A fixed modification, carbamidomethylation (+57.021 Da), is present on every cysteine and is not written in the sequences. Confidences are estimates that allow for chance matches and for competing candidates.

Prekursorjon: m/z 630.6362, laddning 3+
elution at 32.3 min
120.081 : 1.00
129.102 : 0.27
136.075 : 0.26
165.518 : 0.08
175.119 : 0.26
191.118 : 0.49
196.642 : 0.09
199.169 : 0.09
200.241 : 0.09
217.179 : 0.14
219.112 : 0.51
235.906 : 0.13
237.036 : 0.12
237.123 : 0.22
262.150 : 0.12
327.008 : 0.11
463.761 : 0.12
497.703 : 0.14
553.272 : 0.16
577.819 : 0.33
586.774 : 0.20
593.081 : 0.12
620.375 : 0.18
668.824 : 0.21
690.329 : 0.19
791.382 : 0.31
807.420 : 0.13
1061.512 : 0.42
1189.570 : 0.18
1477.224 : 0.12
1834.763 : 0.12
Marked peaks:
175.12,y1
262.15,y2
553.27,y4
690.33,y5
791.38,y6
1061.51,y9
1189.57,y10
668.82,y11++
219.11,b2
586.77,y10-NH3++
191.12,a2
120.08,F immonium
136.08,Y immonium
Possible sequences: {"FAATYFQGNVTHQYSR": "99%"}
Modifications: none | Formula: C86H120N24O25 | Monoisotopic mass: 1888.8856 Da | Precursor mass error: +0.6 ppm | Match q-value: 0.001 | Residues whose order the peaks leave open: F1-A2, A3-Y5, G8-V10, Q13-Y14

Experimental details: The protease used was trypsin. Data acquired on Orbitrap Fusion.